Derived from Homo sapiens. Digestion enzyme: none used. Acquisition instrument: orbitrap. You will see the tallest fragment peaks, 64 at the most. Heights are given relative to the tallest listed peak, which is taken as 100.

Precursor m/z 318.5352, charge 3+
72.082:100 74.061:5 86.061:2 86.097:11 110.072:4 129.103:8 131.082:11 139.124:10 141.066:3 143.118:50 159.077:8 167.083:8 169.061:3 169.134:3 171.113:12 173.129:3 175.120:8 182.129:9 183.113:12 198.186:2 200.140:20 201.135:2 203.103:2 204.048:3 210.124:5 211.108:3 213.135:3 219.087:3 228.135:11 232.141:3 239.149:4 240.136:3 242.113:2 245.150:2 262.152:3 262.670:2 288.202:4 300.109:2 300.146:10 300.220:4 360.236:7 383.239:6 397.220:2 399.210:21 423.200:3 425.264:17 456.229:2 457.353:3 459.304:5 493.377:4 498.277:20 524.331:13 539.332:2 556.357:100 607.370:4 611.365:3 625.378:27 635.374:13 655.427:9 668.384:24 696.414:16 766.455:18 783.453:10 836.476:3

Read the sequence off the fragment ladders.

The neutral mass of the precursor (m/z 318.5352, 3+) is 952.584 Da.

y ions, from the C-terminus, starting at water plus a proton (19.018):
y1 175.120: +156.102 = R
y2 232.141: +57.021 = G
y3 360.236: +128.095 = K
y4 459.304: +99.068 = V
y5 556.357: +97.053 = P
y6 655.427: +99.070 = V
Taking the last y ion from MH+ leaves 298.16 = an unresolved gap

Together the steps give [298.16]VPVKGR, with each open stretch written as its mass.

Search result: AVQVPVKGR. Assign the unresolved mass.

298.16 Da is AVQ, whose residues add up to 298.164.
Calculated mass 952.582 Da; observed 952.584 Da.

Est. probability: 99%
Labelled peaks:
y1: 175.12
y2: 232.14
y3: 360.24
y4: 459.30
y5: 556.36
y6: 655.43
b2: 171.11
y5-17: 539.33
y7-17: 766.46
a2: 143.12
internal VQ-28: 200.14
internal VQ: 228.14
Imm-V: 72.08
Another precursor seems to contribute: VASATVHIR/3 at m/z 318.52, with y2 288.20, y3 425.26, y4 524.33, y5 625.38, y6 696.41, y7 783.45